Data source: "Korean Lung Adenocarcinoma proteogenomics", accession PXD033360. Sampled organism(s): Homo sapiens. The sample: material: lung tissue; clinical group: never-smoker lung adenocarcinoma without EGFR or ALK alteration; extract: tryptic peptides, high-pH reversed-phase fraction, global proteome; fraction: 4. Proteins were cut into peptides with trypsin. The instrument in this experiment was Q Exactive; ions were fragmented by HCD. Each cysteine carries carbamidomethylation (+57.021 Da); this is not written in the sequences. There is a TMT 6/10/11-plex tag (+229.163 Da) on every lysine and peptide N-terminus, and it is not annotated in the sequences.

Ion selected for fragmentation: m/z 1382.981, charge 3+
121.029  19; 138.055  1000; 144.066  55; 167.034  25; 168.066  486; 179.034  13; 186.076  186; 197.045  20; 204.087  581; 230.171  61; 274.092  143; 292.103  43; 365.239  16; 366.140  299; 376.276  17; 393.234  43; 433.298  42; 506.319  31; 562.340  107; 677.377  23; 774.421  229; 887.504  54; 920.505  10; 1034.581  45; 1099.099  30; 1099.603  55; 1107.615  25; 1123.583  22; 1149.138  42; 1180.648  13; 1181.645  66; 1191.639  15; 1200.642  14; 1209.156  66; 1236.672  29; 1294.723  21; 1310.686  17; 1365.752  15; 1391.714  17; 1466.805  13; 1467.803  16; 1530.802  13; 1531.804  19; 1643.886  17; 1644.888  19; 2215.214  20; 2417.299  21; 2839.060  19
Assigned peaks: 376.28 y1 +K, 433.30 y2 +G, 562.34 y3 +E, 774.42 y5 +PD, 887.50 y6 +L, 1034.58 y7 +F, 1181.65 y8 +F, 1294.72 y9 +I, 1365.75 y10 +A, 1466.81 y11 +T, 393.23 b1 +Y, 506.32 b2 +L, 677.38 b4 +GN, 920.51 b7 +ATA, 1180.65 b9 +IF, 365.24 a1, 138.06 ox HexNAc fragment, 144.07 ox HexNAc fragment, 168.07 ox HexNAc-2H2O, 186.08 ox HexNAc-H2O, 204.09 ox HexNAc, 366.14 ox HexHexNAc, 1107.62 Y0++, 1209.16 Y1++, 1391.71 Y3++, 2417.30 Y1, 230.17 cleaved tag, 1467.80 y11 13C
ID: YLGNATAIFFLPDEGK carrying about 1931 Da of N-glycan of unsettled composition, taking the precursor as the M+2 isotope peak
Estimated confidence: 0.90
Precursor neutral mass: 4145.921 Da